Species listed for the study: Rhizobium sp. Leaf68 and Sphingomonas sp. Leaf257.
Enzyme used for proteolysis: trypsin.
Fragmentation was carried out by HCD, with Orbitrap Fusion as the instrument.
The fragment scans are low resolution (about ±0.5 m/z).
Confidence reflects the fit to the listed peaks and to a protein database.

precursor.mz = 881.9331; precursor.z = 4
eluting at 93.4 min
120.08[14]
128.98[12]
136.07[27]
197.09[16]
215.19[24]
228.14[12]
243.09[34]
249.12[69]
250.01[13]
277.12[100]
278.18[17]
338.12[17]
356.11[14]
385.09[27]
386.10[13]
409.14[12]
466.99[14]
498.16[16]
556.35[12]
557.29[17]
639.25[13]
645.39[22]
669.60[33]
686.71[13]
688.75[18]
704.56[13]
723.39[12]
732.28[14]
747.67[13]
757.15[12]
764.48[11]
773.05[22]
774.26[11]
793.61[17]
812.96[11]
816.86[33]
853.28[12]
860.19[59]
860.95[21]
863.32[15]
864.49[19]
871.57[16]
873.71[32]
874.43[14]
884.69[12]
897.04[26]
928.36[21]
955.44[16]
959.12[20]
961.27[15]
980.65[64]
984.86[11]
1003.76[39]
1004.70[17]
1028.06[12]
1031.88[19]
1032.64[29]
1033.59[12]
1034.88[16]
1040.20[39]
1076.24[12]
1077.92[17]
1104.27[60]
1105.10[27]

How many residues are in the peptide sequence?
It contains 31 residues.

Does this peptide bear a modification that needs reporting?
No reportable modification.

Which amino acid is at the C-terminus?
That is lysine (K).

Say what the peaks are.
y5 557.29, y6 704.56, y11++ 645.39, y14++ 873.71, y15++ 955.44, y16++ 1003.76, y16+++ 669.60, y19++ 1104.27, b2 277.12, b8 864.49, y3-NH3 338.12, a2 249.12, y21+++ or y13++ 816.86, y28+++ or b19++ 1040.20, imm F 120.08, imm Y 136.07

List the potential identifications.
- LYMPSSNAVNLQGSGPYNWRPPVEYFTTHAK (confidence 99%)

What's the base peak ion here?
The annotation at m/z 277.12 is b2, which stands for the first 2 residues (LY), charge 1+.

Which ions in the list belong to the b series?
b2 and b8.

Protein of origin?
Glycoside hydrolase family 2 (HKX05_11200, A0A7Y7QVW3, Sphingomonas sanguinis), residues 794 to 824; the same sequence is also encoded elsewhere (other genes: 2).